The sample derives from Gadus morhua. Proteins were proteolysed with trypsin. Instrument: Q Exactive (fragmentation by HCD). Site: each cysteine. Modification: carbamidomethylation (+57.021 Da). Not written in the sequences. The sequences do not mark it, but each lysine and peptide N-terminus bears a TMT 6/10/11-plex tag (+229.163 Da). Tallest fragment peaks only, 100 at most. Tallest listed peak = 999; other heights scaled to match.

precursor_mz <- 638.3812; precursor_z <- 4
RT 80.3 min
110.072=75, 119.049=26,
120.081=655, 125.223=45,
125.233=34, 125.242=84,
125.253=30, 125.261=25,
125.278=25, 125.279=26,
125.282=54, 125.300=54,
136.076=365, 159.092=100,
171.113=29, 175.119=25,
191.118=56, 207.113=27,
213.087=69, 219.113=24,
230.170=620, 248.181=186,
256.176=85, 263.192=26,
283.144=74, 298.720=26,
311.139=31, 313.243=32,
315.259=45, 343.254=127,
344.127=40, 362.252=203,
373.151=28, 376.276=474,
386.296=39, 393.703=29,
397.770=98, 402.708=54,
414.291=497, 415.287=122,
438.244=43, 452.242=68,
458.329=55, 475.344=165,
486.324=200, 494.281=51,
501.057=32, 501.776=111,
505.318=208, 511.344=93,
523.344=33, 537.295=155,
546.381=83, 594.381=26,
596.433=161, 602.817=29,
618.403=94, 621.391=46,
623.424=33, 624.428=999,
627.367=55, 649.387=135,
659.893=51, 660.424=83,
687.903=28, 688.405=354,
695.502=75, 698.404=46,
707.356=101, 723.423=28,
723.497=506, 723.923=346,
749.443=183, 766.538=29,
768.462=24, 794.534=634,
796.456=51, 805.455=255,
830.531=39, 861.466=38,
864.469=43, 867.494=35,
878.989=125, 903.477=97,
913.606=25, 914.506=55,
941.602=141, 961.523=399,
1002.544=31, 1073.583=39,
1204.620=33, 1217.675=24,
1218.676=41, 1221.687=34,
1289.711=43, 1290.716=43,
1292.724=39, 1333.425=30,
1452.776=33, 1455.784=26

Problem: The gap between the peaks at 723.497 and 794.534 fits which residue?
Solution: The difference is 71.037, which corresponds to alanine (A), residue mass 71.037.

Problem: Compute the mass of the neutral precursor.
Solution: Applying (m/z − 1.00728) × 4 yields 2549.496 Da.

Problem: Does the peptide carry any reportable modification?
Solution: No, none.

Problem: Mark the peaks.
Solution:
mz,ion
376.276,y1 +K
505.318,y2 +E
618.403,y3 +L
749.443,y4 +M
864.469,y5 +D
961.523,y6 +P
659.893,y7(2+) +K
688.405,y8(2+) +G
723.923,y9(2+) +A
805.455,y10(2+) +Y
878.989,y11(2+) +F
914.506,y12(2+) +A
343.254,b1 +L
414.291,b2 +A
511.344,b3 +P
624.428,b4 +I
723.497,b5 +V
794.534,b6 +A
941.602,b7 +F
796.456,y10-H2O(2+)
315.259,a1
386.296,a2
596.433,a4
695.502,a5
766.538,a6
913.606,a7
171.113,internal VA
191.118,internal AF-CO
213.087,internal PD
219.113,internal AF
283.144,internal FY-CO
311.139,internal FY
344.127,internal PDM
415.287,internal GK
486.324,internal AGK
627.367,internal GKPD
649.387,internal YAGK
120.081,imm. F
136.076,imm. Y
230.170,whole tag

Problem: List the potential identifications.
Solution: LAPIVAFYAGKPDMLEK, 0.99